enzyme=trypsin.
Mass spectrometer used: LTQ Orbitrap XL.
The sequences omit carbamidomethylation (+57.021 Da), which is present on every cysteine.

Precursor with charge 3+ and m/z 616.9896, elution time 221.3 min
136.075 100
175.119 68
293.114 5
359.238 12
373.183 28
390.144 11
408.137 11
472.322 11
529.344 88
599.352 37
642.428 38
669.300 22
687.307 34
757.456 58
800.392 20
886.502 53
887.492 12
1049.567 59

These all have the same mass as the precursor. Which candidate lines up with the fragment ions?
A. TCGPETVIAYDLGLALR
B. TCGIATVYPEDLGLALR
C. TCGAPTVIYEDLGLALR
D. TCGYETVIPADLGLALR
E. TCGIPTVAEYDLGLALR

Result: C, TCGAPTVIYEDLGLALR. b and y ions matched: 6 for A, 7 for B, 11 for C, 6 for D and 8 for E.

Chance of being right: 99%
Annotation: 136.075 Y immonium, 175.119 y1, 293.114 internal-YE, 359.238 y3, 390.144 b4, 408.137 internal-YED, 472.322 y4, 529.344 y5, 642.428 y6, 669.300 b7-H2O, 687.307 b7, 757.456 y7, 800.392 b8, 886.502 y8, 1049.567 y9